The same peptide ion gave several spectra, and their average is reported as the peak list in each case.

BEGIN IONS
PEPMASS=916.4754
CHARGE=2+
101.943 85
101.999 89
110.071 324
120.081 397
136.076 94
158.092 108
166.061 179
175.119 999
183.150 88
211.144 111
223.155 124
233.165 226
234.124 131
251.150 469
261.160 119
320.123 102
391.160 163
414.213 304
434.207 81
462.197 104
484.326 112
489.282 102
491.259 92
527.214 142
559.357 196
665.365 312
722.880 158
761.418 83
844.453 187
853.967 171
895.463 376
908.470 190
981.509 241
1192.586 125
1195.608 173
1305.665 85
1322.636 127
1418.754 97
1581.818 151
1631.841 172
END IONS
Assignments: y1 at 175.119; y10 at 1192.586; y11 at 1305.665; y12 at 1418.754; y13 at 1581.818; b2 at 251.150; b3 at 414.213; y1-NH3 at 158.092; b10-H2O at 1195.608; a2 at 223.155; immonium H at 110.071; immonium Y at 136.076
First choice: LHYLLSQ[Deamidated]ELDTETIR (90%)
Modifications: deamidation on Q7

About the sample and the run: The sample analysed here came from Escherichia coli. Fragmentation type: HCD.